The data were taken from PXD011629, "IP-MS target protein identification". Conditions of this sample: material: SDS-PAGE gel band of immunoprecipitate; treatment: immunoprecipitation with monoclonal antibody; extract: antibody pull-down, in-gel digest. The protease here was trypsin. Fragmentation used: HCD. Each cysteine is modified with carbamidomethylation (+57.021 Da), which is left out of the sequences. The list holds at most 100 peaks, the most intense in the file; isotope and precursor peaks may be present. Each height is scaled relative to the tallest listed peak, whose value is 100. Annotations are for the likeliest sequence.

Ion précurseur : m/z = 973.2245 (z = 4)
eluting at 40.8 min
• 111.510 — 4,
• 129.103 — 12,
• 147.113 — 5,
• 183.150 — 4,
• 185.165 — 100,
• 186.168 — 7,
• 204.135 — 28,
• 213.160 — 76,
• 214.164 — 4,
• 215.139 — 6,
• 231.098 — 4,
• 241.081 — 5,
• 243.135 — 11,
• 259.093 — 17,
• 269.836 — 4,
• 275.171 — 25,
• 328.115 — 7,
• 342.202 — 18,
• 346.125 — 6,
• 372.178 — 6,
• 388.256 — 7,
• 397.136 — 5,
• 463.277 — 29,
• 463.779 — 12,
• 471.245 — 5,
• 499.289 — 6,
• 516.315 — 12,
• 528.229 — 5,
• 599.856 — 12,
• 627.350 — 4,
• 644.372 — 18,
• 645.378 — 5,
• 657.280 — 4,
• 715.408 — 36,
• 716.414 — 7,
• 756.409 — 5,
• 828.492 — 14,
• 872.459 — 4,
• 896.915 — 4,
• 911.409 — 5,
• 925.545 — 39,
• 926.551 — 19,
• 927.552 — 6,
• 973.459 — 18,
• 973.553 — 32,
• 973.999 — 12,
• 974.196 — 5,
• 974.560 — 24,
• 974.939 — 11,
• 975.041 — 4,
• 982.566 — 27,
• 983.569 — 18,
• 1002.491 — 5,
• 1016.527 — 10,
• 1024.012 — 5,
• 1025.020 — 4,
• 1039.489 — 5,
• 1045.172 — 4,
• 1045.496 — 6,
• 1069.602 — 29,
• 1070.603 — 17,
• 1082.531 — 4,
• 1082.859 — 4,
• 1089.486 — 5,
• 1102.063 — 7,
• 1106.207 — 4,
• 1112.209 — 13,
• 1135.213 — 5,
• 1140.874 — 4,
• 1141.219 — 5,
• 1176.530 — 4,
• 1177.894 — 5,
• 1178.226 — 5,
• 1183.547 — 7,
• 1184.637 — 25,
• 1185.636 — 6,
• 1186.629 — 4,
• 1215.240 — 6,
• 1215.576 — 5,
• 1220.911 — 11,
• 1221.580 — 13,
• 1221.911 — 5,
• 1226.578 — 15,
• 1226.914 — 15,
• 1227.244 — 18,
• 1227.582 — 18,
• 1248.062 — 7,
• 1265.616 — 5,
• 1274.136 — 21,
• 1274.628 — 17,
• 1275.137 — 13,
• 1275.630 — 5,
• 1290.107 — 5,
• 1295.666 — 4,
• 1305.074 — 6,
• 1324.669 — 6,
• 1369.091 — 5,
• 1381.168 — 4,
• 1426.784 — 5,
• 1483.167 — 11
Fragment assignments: 185.165 a2, 213.160 b2, 925.545 y9, 715.408 y7, 1069.602 y11, 463.277 y9^2, 204.135 y2, 982.566 y10, 275.171 y3, 1184.637 y12, 1274.136 y24^2, 926.551 y9 13C, 342.202 b3, 983.569 y10 13C, 1227.244 y34^3 13C2, 1227.582 y34^3 13C3, 644.372 y6, 259.093 internal EE, 1070.603 y11 13C, 1274.628 y24^2 13C, 1226.914 y34^3 13C, 1226.578 y34^3, 828.492 y8, 1275.137 y24^2 13C2, 516.315 y5, 129.103 y1-H2O, 463.779 y9^2 13C, 1483.167 b27^2, 243.135 internal LE, 328.115 internal EES-H2O, 388.256 y4, 186.168 a2 13C, 716.414 y7 13C, 1102.063 y21^2, 1185.636 y12 13C, 927.552 y9 13C2, 499.289 y5-NH3, 372.178 internal LEE, 215.139 internal LE-CO, 346.125 internal EES, 471.245 b4, 241.081 internal EE-H2O, 1265.616 y24-NH3^2, 645.378 y6 13C, 1024.012 y20^2, 147.113 y1, 1275.630 y24^2 13C3, 1039.489 b18^2, 1295.666 y13-NH3, 1186.629 y12 13C2, 1381.168 y26^2, 231.098 internal EE-CO, 1082.531 y30^3, 1082.859 y30^3 13C, 214.164 b2 13C, 627.350 y6-NH3
Plausible peptides: {"VLEESSIENQDVSQERPHSNGELQDSGPLAQQLAGK": "99%"}
Error: -0.9 ppm | Intensity explained: 72% | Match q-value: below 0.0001 | Order not fixed by the main ion series: V1-L2, I7-Q10, D11-V12, S13-E15, P17-H18, S19-Q24